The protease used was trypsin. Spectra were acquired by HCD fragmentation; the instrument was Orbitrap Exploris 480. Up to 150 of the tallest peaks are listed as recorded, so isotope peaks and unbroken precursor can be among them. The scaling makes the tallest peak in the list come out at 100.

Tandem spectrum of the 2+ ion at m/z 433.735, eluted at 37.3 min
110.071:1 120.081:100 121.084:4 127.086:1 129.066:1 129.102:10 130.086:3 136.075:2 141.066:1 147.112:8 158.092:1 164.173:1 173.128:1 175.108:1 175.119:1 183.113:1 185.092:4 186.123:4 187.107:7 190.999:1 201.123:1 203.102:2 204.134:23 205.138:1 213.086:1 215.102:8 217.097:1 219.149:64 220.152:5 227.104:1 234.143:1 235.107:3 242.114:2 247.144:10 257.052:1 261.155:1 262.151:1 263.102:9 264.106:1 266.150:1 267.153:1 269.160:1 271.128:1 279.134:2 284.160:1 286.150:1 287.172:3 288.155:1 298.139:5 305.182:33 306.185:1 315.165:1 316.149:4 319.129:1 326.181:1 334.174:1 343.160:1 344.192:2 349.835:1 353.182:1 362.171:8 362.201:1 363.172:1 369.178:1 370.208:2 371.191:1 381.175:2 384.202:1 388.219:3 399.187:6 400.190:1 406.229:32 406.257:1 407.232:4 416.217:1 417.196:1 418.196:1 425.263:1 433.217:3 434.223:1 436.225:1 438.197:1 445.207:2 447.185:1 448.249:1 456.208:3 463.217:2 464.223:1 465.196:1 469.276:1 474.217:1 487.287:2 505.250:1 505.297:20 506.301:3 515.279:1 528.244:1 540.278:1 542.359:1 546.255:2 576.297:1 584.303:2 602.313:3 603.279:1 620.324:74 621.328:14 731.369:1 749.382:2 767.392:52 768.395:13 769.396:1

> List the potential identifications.
VFDVTTGK 0.99

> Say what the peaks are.
120.081 F immonium, 121.084 F immonium isotope, 129.102 y1-H2O, 130.086 y1-NH3, 147.112 y1, 173.128 internal VT-CO, 175.108 internal TT-CO, 183.113 internal VT-H2O, 185.092 internal TT-H2O, 186.123 y2-H2O, 187.107 y2-NH3, 201.123 internal VT, 203.102 internal TT, 204.134 y2, 205.138 y2 isotope, 215.102 internal DV, 219.149 a2, 220.152 a2 isotope, 235.107 internal FD-CO, 247.144 b2, 263.102 internal FD, 264.106 internal FD isotope, 287.172 y3-H2O, 288.155 y3-NH3, 298.139 internal DVT-H2O, 305.182 y3, 306.185 y3 isotope, 316.149 internal DVT, 334.174 a3, 362.171 b3, 363.172 b3 isotope, 384.202 y7 2+, 388.219 y4-H2O, 406.229 y4, 407.232 y4 isotope, 417.196 internal DVTT, 463.217 internal FDVT, 464.223 internal FDVT isotope, 487.287 y5-H2O, 505.297 y5, 506.301 y5 isotope, 602.313 y6-H2O, 620.324 y6, 621.328 y6 isotope, 749.382 y7-H2O, 767.392 y7, 768.395 y7 isotope, 769.396 y7 2nd isotope